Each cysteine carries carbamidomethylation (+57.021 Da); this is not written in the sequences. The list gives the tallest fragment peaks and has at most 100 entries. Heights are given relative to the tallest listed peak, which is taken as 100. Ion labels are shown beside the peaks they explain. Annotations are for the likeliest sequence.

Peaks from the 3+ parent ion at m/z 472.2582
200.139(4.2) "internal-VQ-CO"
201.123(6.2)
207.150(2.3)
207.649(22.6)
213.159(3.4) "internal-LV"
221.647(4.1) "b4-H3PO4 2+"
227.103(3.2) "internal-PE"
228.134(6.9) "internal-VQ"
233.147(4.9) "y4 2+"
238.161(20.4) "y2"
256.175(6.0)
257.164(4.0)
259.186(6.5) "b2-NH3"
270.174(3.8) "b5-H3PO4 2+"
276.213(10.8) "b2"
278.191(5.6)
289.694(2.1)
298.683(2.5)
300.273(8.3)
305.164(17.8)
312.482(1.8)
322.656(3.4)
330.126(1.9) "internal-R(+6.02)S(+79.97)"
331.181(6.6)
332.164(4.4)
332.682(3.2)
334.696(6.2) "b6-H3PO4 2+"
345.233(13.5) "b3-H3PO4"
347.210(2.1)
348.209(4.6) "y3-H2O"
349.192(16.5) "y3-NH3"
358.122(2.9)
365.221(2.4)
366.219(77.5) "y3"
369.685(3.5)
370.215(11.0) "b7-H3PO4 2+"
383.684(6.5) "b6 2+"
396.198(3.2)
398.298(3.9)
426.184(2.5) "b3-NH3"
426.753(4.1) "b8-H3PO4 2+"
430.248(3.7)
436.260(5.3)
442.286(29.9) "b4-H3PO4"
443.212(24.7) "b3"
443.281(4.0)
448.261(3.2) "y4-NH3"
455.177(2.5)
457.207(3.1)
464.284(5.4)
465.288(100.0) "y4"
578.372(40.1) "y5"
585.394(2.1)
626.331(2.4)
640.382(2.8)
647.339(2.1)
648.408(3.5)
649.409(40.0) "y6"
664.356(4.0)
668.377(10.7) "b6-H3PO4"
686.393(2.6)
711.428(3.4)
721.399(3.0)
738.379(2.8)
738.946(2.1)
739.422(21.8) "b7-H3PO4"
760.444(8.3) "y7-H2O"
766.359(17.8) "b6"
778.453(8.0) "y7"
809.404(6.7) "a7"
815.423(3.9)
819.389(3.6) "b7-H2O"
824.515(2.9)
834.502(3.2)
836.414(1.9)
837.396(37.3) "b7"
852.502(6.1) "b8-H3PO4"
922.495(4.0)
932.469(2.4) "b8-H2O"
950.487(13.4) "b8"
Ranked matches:
1. LR(+6.02)S(+79.97)PPEALVQGR(+6.02): 99%
Modified residues: a heavy SILAC label on R2, phosphorylation on S3 and a heavy SILAC label on R12 | Molecular formula: C45[13C]12H100N19O20P | Calculated monoisotopic mass: 1413.7532 Da | Precursor error: -0.3 ppm | Matched intensity: 76% | Backbone bonds with an ion: 8 of 11 | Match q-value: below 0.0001 | From protein: LIM domain and actin-binding protein 1 (LIMA1, Q9UHB6) | Measured neutral mass: 1413.753 Da

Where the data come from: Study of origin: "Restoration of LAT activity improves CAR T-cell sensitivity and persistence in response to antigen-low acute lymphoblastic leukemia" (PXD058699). The origin of the sample is Homo sapiens. The study asks why CD22BBz CAR T-cells respond poorly to antigen-low leukemia, using SILAC phosphoproteomics. CD22BBz CAR Jurkat cells were co-incubated for 15 minutes with NALM6 cells expressing wild-type or low CD22. Heavy and light CAR-Jurkat cells were mixed per replicate, with label-flip in two of four replicates. Conditions of this sample: strain: Jurkat (CD22BBz CAR clone) co-incubated with NALM6; material: cells; time: 15 min co-incubation; extract: phosphopeptides (TiO2 and Fe-NTA enrichment); fraction: high pH fraction 5. Enzyme: trypsin. The spectra come from Q Exactive HF-X, and fragmentation was by HCD.